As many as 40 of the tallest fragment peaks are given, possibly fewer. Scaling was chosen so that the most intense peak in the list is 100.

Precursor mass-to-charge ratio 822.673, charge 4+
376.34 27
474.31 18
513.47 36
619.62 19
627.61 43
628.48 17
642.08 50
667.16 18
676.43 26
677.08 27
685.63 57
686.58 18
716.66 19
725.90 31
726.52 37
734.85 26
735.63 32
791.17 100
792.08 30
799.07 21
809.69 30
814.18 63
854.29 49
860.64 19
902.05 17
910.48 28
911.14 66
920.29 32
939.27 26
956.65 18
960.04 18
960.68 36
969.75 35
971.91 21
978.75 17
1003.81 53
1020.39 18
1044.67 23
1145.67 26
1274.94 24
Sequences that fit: {"(+229.16)-EDSVSLNGNHSVLSSTVTTSSTDLNHK(+229.16)": "high"}
Monoisotopic mass: 3286.6683 Da
Share of listed intensity explained: 53%
Bond coverage: 14 of 26
From protein: Transcription factor 12 (TCF12, Q99081)
Protein positions: 471-497
Protein's organism: Homo sapiens
Measured neutral mass: 3286.663 Da
Order not fixed by the main ion series: E1-D2, S3-L6, N7-N9, S14-T16, T18-S21, T22-D23
Fragment ions:
685.63: b11++
1003.81: y17++
642.08: b10++
854.29: y14++
627.61: y3
513.47: y2
969.75: b17-H2O++
920.29: b16-H2O++
910.48: y15++
376.34: y1
1145.67: b9
734.85: b12++
939.27: y25+++
1274.94: b23++
716.66: y11++
860.64: b6
667.16: y10++
956.65: y6
474.31: b2
1020.39: b18-H2O++
960.04: y16++
628.48: y3 13C
978.75: b17++

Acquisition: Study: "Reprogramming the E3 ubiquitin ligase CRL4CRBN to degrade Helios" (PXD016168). Sample organism: Homo sapiens. Recorded for this sample: run type: fraction series; strain: Jurkat; material: cells; health: T-cell acute lymphoblastic leukemia cell line; time: 4 hours; tmt channels: vehicle (DMSO) x3, ALV1 1 µM, ALV2 1 µM; fraction: 23. Protease for the digest: trypsin. The mass spectrometer used was Orbitrap Fusion Lumos, with CID as the fragmentation method. Fragment m/z values are accurate only to about 0.5.